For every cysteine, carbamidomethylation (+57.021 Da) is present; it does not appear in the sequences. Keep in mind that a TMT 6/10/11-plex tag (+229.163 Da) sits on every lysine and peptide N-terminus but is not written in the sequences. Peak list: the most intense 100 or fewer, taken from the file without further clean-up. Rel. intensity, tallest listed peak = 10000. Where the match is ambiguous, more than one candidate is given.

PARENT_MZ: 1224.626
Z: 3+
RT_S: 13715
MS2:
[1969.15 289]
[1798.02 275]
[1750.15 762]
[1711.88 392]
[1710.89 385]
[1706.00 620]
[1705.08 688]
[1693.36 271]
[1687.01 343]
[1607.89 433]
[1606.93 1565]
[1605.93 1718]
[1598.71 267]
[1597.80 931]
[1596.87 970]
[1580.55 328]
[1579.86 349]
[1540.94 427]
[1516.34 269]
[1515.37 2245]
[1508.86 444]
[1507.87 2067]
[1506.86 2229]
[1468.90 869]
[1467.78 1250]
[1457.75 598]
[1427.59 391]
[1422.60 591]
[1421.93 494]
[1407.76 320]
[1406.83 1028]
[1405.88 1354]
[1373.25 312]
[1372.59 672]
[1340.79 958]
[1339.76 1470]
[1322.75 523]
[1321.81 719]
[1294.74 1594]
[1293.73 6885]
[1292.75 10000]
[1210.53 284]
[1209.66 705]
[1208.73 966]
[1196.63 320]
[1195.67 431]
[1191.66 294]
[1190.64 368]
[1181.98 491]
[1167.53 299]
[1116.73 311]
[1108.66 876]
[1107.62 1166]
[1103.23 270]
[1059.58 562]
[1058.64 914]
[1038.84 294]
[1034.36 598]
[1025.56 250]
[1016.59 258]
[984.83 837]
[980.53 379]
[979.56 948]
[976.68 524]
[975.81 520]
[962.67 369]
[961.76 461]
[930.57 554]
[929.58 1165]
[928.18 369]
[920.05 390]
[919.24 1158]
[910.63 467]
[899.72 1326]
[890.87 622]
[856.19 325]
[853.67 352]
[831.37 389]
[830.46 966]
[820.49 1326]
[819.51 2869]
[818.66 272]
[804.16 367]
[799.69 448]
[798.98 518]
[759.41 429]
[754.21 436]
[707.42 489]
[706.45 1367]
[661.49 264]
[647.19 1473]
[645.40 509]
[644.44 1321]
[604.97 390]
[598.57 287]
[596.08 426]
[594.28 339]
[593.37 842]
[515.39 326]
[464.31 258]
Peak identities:
b_2	464.31
y_4	515.39
b_3	593.37
b_3 isotope	594.28
y_5	644.44
y_5 isotope	645.40
y_11++	647.19
b_4	706.45
b_4 isotope	707.42
y_6	759.41
b_5	819.51
b_5 isotope	820.49
y_7	830.46
y_7 isotope	831.37
b_13++	899.72
y_8	929.58
y_8 isotope	930.57
b_6	979.56
b_6 isotope	980.53
b_15++	984.83
y_19++	1038.84
y_9	1058.64
y_9 isotope	1059.58
y_20++	1103.23
b_7	1107.62
b_7 isotope	1108.66
y_10	1195.67
y_10 isotope	1196.63
b_8	1208.73
b_8 isotope	1209.66
y_11	1292.75
y_11 isotope	1293.73
b_9-H2O	1321.81
b_9	1339.76
b_9 isotope	1340.79
y_12	1405.88
y_12 isotope	1406.83
b_23++	1421.93
b_10	1467.78
b_10 isotope	1468.90
y_13	1506.86
y_13 isotope	1507.87
b_11	1596.87
b_11 isotope	1597.80
y_14	1605.93
y_14 isotope	1606.93
y_15	1705.08
y_15 isotope	1706.00
b_12	1710.89
b_12 isotope	1711.88
b_13	1798.02
Putative peptide: AYEIICQTMQENSGLVVTLPHEVADEQVLR - 99%
Modified residues: only the fixed ones
Monoisotopic mass: 3670.8538 Da
Share of listed intensity explained: 72%
Backbone bonds with an ion: 24 of 29
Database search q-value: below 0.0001
Source protein: Urocanate hydratase (Uroc1, D3ZIC2)
Observed mass: 3670.856 Da
Order not fixed by the main ion series: A1-Y2, G14-L15, Q27-R30

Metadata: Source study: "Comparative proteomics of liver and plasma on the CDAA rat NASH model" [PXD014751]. Origin (species): Rattus norvegicus. The sample: strain: Han Wistar (RjHan:WI); time: 12 weeks on diet; diet: CDAA and CSAA animals mixed in one TMT plex. Digestion protease: trypsin. For these measurements the instrument was Orbitrap Fusion Lumos and fragmentation was done by CID. Fragment tolerance: 0.5 m/z.